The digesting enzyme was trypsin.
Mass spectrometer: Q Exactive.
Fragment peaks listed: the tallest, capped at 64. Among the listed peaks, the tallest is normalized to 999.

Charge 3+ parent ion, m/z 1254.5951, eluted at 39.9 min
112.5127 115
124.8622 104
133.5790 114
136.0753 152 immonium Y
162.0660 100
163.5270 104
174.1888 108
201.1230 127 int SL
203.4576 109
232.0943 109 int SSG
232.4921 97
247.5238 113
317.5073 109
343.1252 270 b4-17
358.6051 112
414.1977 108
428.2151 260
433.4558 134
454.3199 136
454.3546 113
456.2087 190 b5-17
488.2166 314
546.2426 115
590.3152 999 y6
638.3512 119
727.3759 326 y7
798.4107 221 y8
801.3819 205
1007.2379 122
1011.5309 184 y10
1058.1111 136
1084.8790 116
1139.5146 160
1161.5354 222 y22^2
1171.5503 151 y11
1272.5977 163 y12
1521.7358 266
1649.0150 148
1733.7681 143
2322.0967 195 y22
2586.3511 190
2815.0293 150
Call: QSSGLYSLSSMVTVPASTSETQTFTC(+57.02)NVAHPASSTK [possible]
Precursor neutral mass: 3760.763 Da